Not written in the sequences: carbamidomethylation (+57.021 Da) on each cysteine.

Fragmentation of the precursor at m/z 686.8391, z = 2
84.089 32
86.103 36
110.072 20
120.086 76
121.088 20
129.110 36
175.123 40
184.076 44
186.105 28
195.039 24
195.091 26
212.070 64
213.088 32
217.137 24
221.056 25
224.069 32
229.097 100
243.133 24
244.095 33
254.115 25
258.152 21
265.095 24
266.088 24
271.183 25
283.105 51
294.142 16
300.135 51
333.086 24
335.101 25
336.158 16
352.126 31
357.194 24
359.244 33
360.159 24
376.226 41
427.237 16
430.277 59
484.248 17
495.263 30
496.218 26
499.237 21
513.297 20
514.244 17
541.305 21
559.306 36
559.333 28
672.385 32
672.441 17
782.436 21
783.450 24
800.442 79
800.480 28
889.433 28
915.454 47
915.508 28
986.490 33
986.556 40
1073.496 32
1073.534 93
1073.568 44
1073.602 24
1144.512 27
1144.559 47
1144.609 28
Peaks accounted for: y1 at 175.123; b2-NH3 at 212.070; b2 at 229.097; y2-NH3 at 271.183; b3-NH3 at 283.105; b3 at 300.135; y3 at 359.244; y4 at 430.277; y5-H2O at 541.305; y5 at 559.333; y7-H2O at 782.436; y7-NH3 at 783.450; y7 at 800.480; y8 at 915.508; y9 at 986.556; y10 at 1073.568; y11 at 1144.609
First choice: NNASADQLEAALR
Confidence in the match: secure, 99%
Formula: C55H93N19O22; Calculated mass: 1371.6743 Da; Error: -7.7 ppm; Explained intensity: 32%; Bonds covered: 9 of 12; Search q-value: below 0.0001; Neutral mass: 1371.664 Da

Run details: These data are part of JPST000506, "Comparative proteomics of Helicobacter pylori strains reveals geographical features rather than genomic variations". Sample conditions: organism: Helicobacter pylori. The digesting enzyme was trypsin.